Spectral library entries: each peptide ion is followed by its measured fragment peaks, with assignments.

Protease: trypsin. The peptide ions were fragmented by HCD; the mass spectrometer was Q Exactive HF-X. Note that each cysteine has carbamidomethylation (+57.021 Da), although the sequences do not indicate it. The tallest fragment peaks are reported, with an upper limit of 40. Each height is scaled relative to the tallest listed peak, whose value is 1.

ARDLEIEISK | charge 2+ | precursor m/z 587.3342
101.073 0.166
102.057 0.120 = imm E
129.104 0.390 = y1-H2O
130.088 0.216 = y1-NH3
136.078 0.143
147.115 0.452 = y1
157.136 0.093
185.131 0.084
215.142 0.722
216.102 0.109
216.138 0.156 = y2-H2O
234.148 0.607 = y2
243.137 1.000
244.170 0.088
274.126 0.130
310.180 0.166
313.191 0.194
347.233 0.186 = y3
356.222 0.117
397.214 0.100
404.201 0.086
466.243 0.105
486.259 0.124
544.310 0.779
545.321 0.134
578.328 0.088 = precursor-H2O++
585.307 0.192 = b5
658.360 0.446
675.359 0.089
698.392 0.144 = b6
762.392 0.310
818.392 0.475
827.436 0.786 = b7
857.499 0.098
861.465 0.154
912.528 0.093 = a8
931.479 0.694
940.521 0.280 = b8
1027.557 0.132 = b9
1060.527 0.116
Probability correct: 99%